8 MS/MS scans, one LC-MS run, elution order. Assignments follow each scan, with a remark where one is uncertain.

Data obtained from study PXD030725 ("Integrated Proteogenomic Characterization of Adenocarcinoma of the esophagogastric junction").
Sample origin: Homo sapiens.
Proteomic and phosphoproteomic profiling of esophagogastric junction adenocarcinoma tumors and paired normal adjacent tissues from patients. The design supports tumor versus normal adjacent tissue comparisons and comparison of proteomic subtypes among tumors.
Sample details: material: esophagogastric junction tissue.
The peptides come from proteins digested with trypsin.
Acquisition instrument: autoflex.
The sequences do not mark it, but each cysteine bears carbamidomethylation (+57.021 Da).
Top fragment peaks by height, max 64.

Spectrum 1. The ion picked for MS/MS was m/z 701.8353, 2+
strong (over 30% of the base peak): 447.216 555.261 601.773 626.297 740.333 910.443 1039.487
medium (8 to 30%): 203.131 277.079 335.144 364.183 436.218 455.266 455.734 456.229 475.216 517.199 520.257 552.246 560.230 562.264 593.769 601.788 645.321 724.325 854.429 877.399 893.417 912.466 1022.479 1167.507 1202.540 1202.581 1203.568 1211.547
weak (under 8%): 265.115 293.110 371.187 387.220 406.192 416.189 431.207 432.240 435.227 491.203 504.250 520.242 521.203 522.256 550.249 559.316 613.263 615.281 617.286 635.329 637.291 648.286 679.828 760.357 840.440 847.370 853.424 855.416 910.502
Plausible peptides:
- SLYEGLNAENHR, probability 0.99
Fragment annotation: 555.261 [y4]; 626.297 [y5]; 740.333 [y6]; 853.424 [y7]; 910.443 [y8]; 455.734 [y8++]; 1039.487 [y9]; 520.242 [y9++]; 1202.540 [y10]; 601.788 [y10++]; 364.183 [b3]; 550.249 [b5]; 893.417 [y8-NH3]; 447.216 [y8-NH3++]; 1022.479 [y9-NH3]; 475.216 [b4-H2O]; 645.321 [b6-H2O]; 760.357 [b7-NH3]; 1211.547 [b11-NH3]; 522.256 [a5]; 265.115 [int(YE-CO)]; 293.110 [int(YE)]

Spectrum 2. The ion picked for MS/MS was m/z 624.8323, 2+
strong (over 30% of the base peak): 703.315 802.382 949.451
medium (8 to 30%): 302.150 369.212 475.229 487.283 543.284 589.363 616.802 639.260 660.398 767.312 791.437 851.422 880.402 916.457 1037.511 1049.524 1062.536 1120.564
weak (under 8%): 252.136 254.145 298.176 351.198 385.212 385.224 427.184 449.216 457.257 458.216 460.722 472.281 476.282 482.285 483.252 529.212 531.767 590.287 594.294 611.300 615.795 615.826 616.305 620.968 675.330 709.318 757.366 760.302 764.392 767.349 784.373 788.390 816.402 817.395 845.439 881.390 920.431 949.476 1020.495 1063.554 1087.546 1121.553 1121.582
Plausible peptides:
- KAEEMALSLTR, probability 0.90
Fragment annotation: 476.282 [y4]; 589.363 [y5]; 660.398 [y6]; 791.437 [y7]; 1049.524 [y9]; 1120.564 [y10]; 458.216 [b4]; 615.826 [parent-H2O++]
Probable second peptide in the scan: GMIFVCSATHK [z=2] - 302.150 [b3]; 449.216 [b4]; 543.284 [y5]; 703.315 [y6]; 802.382 [y7]; 949.451 [y8]; 1062.536 [y9]

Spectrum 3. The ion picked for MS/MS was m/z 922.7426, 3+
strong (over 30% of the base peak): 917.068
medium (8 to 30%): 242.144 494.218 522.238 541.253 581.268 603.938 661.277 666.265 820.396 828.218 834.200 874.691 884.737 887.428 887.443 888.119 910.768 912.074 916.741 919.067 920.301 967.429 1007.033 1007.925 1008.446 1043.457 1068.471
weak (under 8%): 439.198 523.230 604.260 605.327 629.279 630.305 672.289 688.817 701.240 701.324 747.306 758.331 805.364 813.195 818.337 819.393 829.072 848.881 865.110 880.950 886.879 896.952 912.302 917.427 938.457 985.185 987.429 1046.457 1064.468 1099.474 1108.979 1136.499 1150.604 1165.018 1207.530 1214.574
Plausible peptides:
- QYFIEAHEIQWDYGPMGHDGSTGK, probability 0.90
Fragment annotation: 701.324 [y7]; 758.331 [y8]; 1043.457 [y11]; 522.238 [y11++]; 661.277 [y13++]; 818.337 [y15++]; 1007.925 [y18++]; 439.198 [b3]; 630.305 [b10++]; 1099.474 [y20-NH3++]; 916.741 [parent-H2O+++]; 917.068 [parent-NH3+++]

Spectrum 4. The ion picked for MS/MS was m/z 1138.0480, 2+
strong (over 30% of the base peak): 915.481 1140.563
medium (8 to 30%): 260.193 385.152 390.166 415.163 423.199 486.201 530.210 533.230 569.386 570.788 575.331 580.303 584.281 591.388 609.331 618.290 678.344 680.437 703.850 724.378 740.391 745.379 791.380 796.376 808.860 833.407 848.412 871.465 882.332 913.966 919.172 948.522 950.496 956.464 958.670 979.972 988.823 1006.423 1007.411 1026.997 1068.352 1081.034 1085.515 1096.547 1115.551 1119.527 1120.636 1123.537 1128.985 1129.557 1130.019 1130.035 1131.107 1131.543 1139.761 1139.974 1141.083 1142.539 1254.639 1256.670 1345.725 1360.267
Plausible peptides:
- DNYCLQINPASYINPDHLK, probability 0.60
Fragment annotation: 260.193 [y2]; 609.331 [y5]; 1254.639 [y11]; 1140.563 [y10-NH3]; 570.788 [y10-NH3++]

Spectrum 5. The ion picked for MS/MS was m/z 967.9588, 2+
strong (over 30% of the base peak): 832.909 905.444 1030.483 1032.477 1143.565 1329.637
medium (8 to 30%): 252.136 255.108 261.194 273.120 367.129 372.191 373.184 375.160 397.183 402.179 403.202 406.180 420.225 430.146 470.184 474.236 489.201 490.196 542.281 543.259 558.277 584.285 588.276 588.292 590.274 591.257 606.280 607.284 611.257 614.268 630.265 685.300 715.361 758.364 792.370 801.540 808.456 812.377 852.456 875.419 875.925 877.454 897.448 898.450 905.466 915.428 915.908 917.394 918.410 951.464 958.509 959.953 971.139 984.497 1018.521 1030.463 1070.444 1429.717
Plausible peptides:
- GQSFSVWILCEAHCLK, probability 0.90
Fragment annotation: 420.225 [y3]; 917.394 [y7]; 1030.483 [y8]; 1143.565 [y9]; 1329.637 [y10]; 875.419 [y14++]; 273.120 [b3]; 606.280 [b6]; 792.370 [b7]; 905.444 [b8]; 1018.521 [b9]; 758.364 [b13++]; 403.202 [y3-NH3]; 255.108 [b3-H2O]; 402.179 [b4-H2O]; 489.201 [b5-H2O]; 490.196 [b5-NH3]; 588.276 [b6-H2O]; 877.454 [a8]; 373.184 [int(SVW)]; 875.925 [y14++ 13C]

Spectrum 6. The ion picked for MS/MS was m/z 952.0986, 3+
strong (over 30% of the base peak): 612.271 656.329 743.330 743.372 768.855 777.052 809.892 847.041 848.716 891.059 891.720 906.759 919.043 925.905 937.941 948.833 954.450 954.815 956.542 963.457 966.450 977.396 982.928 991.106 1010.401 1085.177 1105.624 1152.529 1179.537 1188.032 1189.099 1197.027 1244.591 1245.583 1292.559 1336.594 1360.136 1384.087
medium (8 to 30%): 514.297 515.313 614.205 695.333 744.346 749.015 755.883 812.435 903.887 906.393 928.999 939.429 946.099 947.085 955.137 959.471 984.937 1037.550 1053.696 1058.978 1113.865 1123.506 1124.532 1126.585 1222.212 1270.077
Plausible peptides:
- ALMFM(ox)QWGQFIDHDLDFSPESPAR, probability 0.75
- ALM(ox)FMQWGQFIDHDLDFSPESPAR, probability 0.15
Fragment annotation, assuming the first: 656.329 [y6]; 743.372 [y7]; 743.330 [y13++]; 1058.978 [y18++]; 1270.077 [y21++]; 847.041 [y21+++]; 982.928 [b16++]; 1188.032 [y20-NH3++]; 906.393 [b7-H2O]; 946.099 [parent-H2O+++]

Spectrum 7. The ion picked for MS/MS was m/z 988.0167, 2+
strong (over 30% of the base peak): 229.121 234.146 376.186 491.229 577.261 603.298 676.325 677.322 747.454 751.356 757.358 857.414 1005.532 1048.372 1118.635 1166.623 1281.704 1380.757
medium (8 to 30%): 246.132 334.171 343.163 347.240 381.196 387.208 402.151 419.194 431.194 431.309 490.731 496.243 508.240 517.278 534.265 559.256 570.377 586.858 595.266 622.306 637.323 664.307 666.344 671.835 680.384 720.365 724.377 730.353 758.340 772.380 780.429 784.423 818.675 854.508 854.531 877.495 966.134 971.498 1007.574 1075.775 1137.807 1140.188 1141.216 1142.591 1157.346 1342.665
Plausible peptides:
- GIYSSSVYLEEISSIISK, probability 0.90
Fragment annotation: 234.146 [y2]; 747.454 [y7]; 1005.532 [y9]; 1118.635 [y10]; 1281.704 [y11]; 1380.757 [y12]; 334.171 [b3]; 508.240 [b5]; 595.266 [b6]; 857.414 [b8]; 577.261 [b6-H2O]; 676.325 [b7-H2O]

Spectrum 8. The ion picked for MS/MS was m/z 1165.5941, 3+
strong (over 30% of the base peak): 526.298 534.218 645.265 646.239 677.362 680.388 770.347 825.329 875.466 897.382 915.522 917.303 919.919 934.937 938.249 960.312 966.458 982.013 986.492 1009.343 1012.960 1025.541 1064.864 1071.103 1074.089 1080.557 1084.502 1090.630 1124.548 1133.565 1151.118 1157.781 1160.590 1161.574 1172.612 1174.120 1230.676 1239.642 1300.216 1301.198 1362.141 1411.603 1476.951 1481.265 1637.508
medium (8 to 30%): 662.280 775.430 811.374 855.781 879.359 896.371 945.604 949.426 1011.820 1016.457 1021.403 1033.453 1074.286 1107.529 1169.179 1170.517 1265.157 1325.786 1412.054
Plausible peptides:
- EEFQQYAAALQAGMEIGWLKPVIGSQYPLEK, probability 0.60
Fragment annotation: 1230.676 [y11]; 1172.612 [y21++]; 1300.216 [y24++]; 1481.265 [y27++]; 534.218 [b4]; 662.280 [b5]; 825.329 [b6]; 896.371 [b7]; 879.359 [b7-NH3]; 1021.403 [b9-NH3]; 1124.548 [b20-NH3++]